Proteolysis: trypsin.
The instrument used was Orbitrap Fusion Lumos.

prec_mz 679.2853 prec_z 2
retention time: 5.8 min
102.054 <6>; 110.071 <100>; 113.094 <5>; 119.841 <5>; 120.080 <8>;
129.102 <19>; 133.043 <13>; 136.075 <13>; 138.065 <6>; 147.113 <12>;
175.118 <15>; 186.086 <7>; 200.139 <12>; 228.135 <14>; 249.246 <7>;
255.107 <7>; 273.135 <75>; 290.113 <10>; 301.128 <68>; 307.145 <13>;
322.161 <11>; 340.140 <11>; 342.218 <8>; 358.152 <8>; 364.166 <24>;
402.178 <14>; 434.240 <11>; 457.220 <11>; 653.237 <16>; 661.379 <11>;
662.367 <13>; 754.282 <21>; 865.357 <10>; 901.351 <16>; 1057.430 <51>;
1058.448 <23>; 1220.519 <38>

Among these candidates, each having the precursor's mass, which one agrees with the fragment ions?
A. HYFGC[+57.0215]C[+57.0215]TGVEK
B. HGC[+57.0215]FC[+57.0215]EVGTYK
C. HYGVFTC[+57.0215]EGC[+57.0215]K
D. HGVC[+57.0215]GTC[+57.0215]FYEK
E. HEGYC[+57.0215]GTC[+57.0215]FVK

The answer is C.

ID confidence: very strong
Peak identities: immonium E = 102.054 | immonium H = 110.071 | immonium F = 120.080 | y1-H2O = 129.102 | immonium C(cam) = 133.043 | immonium Y = 136.075 | y1 = 147.113 | a2 = 273.135 | y2-NH3 = 290.113 | b2 = 301.128 | y2 = 307.145 | b3-H2O = 340.140 | b3 = 358.152 | y3 = 364.166 | b4 = 457.220 | y5 = 653.237 | y6 = 754.282 | b7 = 865.357 | y7 = 901.351 | y9 = 1057.430 | y10 = 1220.519